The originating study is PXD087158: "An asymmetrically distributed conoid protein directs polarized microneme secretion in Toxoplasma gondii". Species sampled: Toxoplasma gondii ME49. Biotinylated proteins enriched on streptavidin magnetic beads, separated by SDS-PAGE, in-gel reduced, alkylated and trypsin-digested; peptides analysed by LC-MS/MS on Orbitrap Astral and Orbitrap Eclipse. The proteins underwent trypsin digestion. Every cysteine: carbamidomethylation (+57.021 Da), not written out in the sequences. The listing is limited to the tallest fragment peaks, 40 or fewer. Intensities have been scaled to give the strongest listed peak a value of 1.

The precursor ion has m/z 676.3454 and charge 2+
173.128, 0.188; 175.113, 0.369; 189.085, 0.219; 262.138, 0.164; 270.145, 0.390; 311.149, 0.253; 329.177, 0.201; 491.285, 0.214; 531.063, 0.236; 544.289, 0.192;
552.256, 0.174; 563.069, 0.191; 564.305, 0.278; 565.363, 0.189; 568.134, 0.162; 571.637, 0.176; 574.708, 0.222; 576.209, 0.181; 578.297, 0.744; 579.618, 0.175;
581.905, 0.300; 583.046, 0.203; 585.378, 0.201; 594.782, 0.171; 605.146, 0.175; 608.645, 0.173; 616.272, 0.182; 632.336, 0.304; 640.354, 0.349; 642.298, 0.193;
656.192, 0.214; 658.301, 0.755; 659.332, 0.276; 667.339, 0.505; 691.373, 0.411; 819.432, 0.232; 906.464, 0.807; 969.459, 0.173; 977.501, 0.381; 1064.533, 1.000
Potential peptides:
1. TSVSASQLSAASSR - 99%
PTMs: none; Theoretical neutral mass: 1350.6739 Da; Share of listed intensity explained: 33%; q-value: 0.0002; Neutral mass: 1350.676 Da; Residues the ladder does not order: T1-S2, L8-R14
Explained peaks: y7 (691.373); y8 (819.432); y9 (906.464); y10 (977.501); y11 (1064.533); b2 (189.085); b3-H2O (270.145); precursor-H2O++ (667.339)